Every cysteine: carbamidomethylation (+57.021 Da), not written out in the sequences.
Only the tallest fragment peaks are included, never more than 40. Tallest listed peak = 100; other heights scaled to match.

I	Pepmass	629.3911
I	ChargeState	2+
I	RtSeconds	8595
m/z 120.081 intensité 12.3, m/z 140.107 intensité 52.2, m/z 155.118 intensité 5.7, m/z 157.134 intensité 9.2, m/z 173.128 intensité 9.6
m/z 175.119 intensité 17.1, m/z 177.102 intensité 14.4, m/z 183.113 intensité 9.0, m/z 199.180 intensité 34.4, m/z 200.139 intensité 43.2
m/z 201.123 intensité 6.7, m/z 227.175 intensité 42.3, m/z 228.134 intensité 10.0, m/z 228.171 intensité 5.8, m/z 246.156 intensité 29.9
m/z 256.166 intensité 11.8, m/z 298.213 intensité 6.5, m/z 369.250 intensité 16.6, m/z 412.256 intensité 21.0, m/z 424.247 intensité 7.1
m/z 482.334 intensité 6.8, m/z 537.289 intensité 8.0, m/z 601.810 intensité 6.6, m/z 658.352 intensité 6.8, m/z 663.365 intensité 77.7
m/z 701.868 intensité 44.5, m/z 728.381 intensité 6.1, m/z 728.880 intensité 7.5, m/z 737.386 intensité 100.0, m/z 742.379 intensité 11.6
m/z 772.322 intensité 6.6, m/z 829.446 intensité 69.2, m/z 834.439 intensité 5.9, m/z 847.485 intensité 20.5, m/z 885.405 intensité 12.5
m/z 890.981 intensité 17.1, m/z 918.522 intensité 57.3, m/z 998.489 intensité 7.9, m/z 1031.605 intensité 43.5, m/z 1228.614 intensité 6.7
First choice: ILIAK[+56.0262]PIMFR
How sure: 90%
Modified residues: propionylation on K5; Calculated mass: 1256.7679 Da; Error: -0.2 ppm; Explained intensity: 39%; Bonds covered: 5 of 9; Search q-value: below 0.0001; Protein: Ras GTPase-activating protein-binding protein 2 (G3BP2, Q9UN86); Taxon: Homo sapiens; Order not shown by the fragments: P6-F9
Fragment matches:
120.081 → imm F
175.119 → y1
199.180 → a2
227.175 → b2
298.213 → b5(2+)
369.250 → int IAK[+56.0262]
424.247 → y6(2+)
482.334 → int LIAK[+56.0262]
663.365 → y5
847.485 → y6
918.522 → y7
1031.605 → y8

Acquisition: Species listed for the study: Escherichia coli and Homo sapiens. Conditions of this sample: strain: A549; material: cells; treatment: 4% formaldehyde fixation; dose: 1 mM labeling reagent; time: 30 min labeling; medium: Ham's F-12K with 10% FBS. Proteolytic enzyme: trypsin. Instrument used: Orbitrap Eclipse. Fragmentation used: HCD.